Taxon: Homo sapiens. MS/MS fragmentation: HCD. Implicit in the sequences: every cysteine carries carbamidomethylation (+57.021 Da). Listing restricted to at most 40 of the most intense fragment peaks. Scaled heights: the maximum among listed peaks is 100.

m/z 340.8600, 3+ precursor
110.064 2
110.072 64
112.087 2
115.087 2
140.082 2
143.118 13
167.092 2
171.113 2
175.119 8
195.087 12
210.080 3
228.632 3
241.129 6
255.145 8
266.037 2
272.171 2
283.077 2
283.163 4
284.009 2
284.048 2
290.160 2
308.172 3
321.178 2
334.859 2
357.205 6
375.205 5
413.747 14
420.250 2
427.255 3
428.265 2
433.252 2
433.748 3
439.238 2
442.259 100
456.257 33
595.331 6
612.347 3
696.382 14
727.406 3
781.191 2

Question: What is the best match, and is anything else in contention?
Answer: HGITRPSPR [near certain, 99%]

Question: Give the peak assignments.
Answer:
y1	175.119
y2	272.171
y4	456.257
y4^2	228.632
y5	612.347
y6^2	357.205
y7^2	413.747
y8^2	442.259
b2	195.087
b3	308.172
b5^2	283.163
b7^2	375.205
y2-NH3	255.145
y5-NH3	595.331
y6-NH3	696.382
y8-H2O^2	433.252
y8-NH3^2	433.748
b3-H2O	290.160
a2	167.092
precursor-H2O^3	334.859
GI-CO internal	143.118
GI internal	171.113
Imm-H	110.072
Imm-R-NH3	112.087

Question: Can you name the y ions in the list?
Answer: y1, y2, y4, y5, y6, y7 and y8.

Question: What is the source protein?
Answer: Coiled-coil domain-containing protein 6 (CCDC6, Q16204), residues 407 to 415.

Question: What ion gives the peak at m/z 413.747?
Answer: Peak at m/z 413.747, assigned y7^2: the last 7 residues (ITRPSPR), charge 2+.

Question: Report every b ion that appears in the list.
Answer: b2, b3, b5 and b7.